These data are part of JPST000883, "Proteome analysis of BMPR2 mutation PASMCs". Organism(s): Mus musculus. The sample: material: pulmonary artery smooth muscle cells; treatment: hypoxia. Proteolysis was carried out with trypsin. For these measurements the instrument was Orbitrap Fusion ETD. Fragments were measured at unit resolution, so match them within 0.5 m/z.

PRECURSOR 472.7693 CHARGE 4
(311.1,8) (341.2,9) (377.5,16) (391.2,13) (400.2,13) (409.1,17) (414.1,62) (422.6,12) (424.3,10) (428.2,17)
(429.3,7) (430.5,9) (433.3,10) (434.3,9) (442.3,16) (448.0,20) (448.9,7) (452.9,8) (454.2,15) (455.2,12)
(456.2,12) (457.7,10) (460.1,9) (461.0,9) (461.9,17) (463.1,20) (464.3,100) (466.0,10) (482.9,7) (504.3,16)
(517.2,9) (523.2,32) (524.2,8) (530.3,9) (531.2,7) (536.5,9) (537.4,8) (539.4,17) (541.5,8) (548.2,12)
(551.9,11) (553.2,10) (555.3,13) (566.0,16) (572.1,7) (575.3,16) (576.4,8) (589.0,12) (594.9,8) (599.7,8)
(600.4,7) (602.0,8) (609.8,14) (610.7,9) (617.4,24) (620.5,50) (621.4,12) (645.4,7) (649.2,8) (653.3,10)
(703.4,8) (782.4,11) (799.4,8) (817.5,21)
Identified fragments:
536.5	y10++
572.1	y11++
620.5	y12++
414.1	y12+++
548.2	b5
817.5	b8
523.2	b10++
551.9	b11++
530.3	b5-H2O
Candidates:
1. TFVSITPAEVGVLVGKDR | 90%
Modifications: none | Chemical formula: C85H142N22O26 | Calculated monoisotopic mass: 1887.0466 Da | Precursor mass error: +0.8 ppm | Cleavages seen: 6 of 17 | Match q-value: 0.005 | Taxon: Mus musculus | Measured neutral mass: 1887.048 Da | Order taken from the database: T1-I5, E9-V10, V12-R18